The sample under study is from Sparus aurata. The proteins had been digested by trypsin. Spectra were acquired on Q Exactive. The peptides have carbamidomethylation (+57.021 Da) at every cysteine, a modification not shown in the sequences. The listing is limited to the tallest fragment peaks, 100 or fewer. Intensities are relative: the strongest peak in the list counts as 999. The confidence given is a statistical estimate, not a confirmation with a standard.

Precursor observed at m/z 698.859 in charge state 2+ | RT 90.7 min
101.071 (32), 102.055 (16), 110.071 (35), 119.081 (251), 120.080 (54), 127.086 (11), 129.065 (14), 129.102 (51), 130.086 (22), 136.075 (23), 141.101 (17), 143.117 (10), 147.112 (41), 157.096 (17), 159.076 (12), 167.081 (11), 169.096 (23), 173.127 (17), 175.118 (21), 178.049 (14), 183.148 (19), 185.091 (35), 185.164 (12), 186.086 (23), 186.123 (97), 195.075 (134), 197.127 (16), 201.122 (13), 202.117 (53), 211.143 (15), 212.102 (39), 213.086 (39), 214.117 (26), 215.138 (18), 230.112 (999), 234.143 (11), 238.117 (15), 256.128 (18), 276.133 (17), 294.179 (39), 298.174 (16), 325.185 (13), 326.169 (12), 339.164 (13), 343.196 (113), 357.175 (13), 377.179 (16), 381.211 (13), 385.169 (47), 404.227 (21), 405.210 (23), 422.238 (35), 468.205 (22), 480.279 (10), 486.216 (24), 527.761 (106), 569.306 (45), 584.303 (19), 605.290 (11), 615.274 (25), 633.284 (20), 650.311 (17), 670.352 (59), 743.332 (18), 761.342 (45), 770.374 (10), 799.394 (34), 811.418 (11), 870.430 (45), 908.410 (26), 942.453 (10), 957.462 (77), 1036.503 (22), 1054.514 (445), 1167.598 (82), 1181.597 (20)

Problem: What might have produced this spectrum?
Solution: TQLPSAETFQFK
How sure: 99%

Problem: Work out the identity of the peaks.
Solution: immonium Q (101.071), immonium E (102.055), immonium F (120.080), y(1)-H2O (129.102), y(1)-NH3 (130.086), y(1) (147.112), internal PS-CO (157.096), internal SA (159.076), internal PS-H2O (167.081), internal LP-CO (183.148), internal PS (185.091), a(2) (202.117), internal LP (211.143), b(2)-H2O (212.102), b(2)-NH3 (213.086), b(2) (230.112), internal PSA-H2O (238.117), internal PSA (256.128), internal FQ (276.133), y(2) (294.179), internal LPS (298.174), b(3)-H2O (325.185), b(3)-NH3 (326.169), b(3) (343.196), internal TFQ (377.179), internal PSAE (385.169), y(3)-H2O (404.227), y(3)-NH3 (405.210), y(3) (422.238), internal PSAET (486.216), y(9)(2+) (527.761), y(4) (569.306), y(10)(2+) (584.303), internal PSAETF (633.284), y(5) (670.352), y(6) (799.394), y(7) (870.430), y(8) (957.462), y(9)-H2O (1036.503), y(9) (1054.514), y(10) (1167.598)